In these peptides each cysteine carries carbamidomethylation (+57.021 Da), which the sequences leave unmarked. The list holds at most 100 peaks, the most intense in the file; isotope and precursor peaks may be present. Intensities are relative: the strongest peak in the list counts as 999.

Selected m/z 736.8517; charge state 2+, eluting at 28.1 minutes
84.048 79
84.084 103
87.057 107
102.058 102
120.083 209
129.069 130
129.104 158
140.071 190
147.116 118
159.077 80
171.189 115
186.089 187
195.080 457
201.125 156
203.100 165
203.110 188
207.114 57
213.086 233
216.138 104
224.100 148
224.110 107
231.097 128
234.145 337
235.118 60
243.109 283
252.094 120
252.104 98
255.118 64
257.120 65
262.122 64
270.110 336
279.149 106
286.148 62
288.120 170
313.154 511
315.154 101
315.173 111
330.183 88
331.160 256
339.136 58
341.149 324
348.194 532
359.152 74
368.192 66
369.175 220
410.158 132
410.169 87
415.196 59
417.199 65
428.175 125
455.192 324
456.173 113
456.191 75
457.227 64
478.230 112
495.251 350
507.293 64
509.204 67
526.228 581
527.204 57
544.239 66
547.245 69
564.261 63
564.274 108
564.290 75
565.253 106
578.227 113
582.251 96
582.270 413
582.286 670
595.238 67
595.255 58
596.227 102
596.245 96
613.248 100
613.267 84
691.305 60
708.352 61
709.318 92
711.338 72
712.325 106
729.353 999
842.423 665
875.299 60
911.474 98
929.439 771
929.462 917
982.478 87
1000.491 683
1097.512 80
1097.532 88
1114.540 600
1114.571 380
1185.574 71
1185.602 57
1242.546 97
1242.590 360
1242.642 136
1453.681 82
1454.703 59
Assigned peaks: 234.145 [y2 +SK]; 348.194 [y3 +N]; 495.251 [y4 +F]; 582.286 [y5 +S]; 729.353 [y6 +F]; 842.423 [y7 +L]; 929.462 [y8 +S]; 1000.491 [y9 +A]; 1114.540 [y10 +N]; 1185.602 [y11 +A]; 1242.590 [y12 +G]; 231.097 [b2 +ET]; 288.120 [b3 +G]; 359.152 [b4 +A]; 544.239 [b6 +NA]; 216.138 [y2-H2O]; 330.183 [y3-H2O]; 331.160 [y3-NH3]; 478.230 [y4-NH3]; 564.274 [y5-H2O]; 565.253 [y5-NH3]; 711.338 [y6-H2O]; 712.325 [y6-NH3]; 911.474 [y8-H2O]; 982.478 [y9-H2O]; 1097.532 [y10-NH3]; 213.086 [b2-H2O]; 270.110 [b3-H2O]; 341.149 [b4-H2O]; 455.192 [b5-H2O]; 456.173 [b5-NH3]; 526.228 [b6-H2O]; 527.204 [b6-NH3]; 613.267 [b7-H2O]; 203.100 [a2]; 159.077 [internal TG]; 243.109 [internal GAN]; 120.083 [imm(F)]; 456.191 [b5-H2O isotope]
Assignment: ETGANASLFSFNSK (99%)
PTMs: none | Molecular formula: C64H97N17O23 | Explained intensity: 57% | Protein match: UvrABC system protein A (Q8GMI3) | Protein's organism: Streptomyces globisporus | Neutral mass: 1471.689 Da

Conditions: The biological material was derived from Streptomyces globisporus. Sample details: material: mycelium; setting: rhizosphere isolate of wild medicinal plants; medium: ISP-4 broth; time: 3 days growth; extract: intracellular proteins, tryptic digest. The proteins were cleaved with trypsin. The instrument used was TripleTOF 5600.